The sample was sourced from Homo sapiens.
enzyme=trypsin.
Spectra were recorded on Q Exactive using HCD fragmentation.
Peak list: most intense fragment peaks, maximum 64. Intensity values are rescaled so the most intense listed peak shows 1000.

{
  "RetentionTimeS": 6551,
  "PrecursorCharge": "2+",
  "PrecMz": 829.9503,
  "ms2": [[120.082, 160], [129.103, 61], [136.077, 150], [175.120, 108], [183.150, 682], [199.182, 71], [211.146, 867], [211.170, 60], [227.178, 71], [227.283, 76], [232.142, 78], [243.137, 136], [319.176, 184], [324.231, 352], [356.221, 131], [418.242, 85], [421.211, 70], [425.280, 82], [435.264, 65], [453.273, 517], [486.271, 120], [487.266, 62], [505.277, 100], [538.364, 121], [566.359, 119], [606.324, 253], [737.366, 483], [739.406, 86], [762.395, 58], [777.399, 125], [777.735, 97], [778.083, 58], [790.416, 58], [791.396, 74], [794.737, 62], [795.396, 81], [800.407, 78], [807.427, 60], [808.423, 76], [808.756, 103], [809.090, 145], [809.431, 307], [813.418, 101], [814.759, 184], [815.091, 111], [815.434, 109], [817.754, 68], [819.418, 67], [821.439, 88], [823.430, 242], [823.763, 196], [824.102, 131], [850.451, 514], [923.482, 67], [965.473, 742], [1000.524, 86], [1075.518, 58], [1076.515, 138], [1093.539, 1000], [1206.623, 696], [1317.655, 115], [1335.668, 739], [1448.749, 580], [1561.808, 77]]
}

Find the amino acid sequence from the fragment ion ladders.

The precursor at m/z 829.9503, charge 2+, has a neutral mass of 1657.886 Da.

y series, reading in from the C-terminus, initial value water plus a proton (19.018):
y1 175.120: +156.102 = R
y2 232.142: +57.022 = G
y3 319.176: +87.034 = S
y4 418.242: +99.066 = V
y5 505.277: +87.035 = S
y6 606.324: +101.047 = T
y7 737.366: +131.042 = M
y8 850.451: +113.085 = L/I
y9 965.473: +115.022 = D
y10 1093.539: +128.066 = Q
y11 1206.623: +113.084 = L/I
y12 1335.668: +129.045 = E
y13 1448.749: +113.081 = L/I
Going from the last y ion to the whole peptide (MH+): 210.14 = perhaps L/I + P (order unknown)

b ladder (N-terminus first), start = proton (1.007):
b2 211.146: +210.139 = perhaps L/I + P (order unknown)
b3 324.231: +113.085 = L/I
b4 453.273: +129.042 = E
b5 566.359: +113.086 = L/I

Result: <210.139>LELQDLMTSVSGR, incomplete where a mass is shown. Read L as L or I.

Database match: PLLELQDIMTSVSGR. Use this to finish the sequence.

The gap of 210.139 is PL, calculated 210.137.
The whole peptide comes to 1657.871 Da, against 1657.886 measured.

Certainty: confident
Annotated peaks: 1093.539 y10, 211.146 b2, 965.473 y9, 1335.668 y12, 1206.623 y11, 183.150 a2, 1448.749 y13, 453.273 b4, 850.451 y8, 737.366 y7, 324.231 b3, 606.324 y6, 319.176 y3, 1076.515 y10-NH3, 243.137 int. LE, 356.221 int. LLE, 538.364 a5, 566.359 b5, 1317.655 y12-H2O, 175.120 y1, 505.277 y5, 821.439 precursor-NH3++, 418.242 y4, 425.280 a4, 232.142 y2, 199.182 int. LL-CO, 227.178 int. LL, 435.264 b4-H2O, 487.266 y5-H2O, 1075.518 y10-H2O